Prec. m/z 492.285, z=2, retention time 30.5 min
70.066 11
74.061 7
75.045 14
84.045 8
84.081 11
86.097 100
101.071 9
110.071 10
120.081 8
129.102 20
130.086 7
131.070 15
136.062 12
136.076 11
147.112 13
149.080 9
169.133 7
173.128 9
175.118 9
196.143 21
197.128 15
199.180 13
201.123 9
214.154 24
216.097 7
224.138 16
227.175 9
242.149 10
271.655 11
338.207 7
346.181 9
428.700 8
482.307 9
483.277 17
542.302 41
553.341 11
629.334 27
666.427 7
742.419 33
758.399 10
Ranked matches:
#1 QLLSPVGNR (99%)
Theoretical neutral mass: 982.5560 Da; Share of listed intensity explained: 65%; Cleavages seen: 5 of 8; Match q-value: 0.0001; Organism: Saccharomyces cerevisiae; Neutral mass: 982.555 Da
Peak identities: 70.066 immonium P | 84.045 immonium Q-NH3 | 86.097 immonium L/I | 101.071 a(1) | 169.133 PV-CO internal | 173.128 LS-CO internal | 175.118 y(1) | 197.128 PV internal | 199.180 LL-CO internal | 201.123 LS internal | 214.154 a(2) | 224.138 b(2)-H2O | 227.175 LL internal | 242.149 b(2) | 271.655 y(5)²⁺ | 338.207 b(3)-NH3 | 346.181 y(3) | 483.277 prec-H2O²⁺ | 542.302 y(5) | 629.334 y(6) | 742.419 y(7)

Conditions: Source species: Saccharomyces cerevisiae. Sample details: strain: BY4741; material: cells; genotype: ARD1-protein A tagged; treatment: bait Ard1p (NatA); extract: IgG affinity purification of translating ribosomes (sel-TRAP). Digestion was done with trypsin. The measurements used Q Exactive as the mass spectrometer and HCD for fragmentation.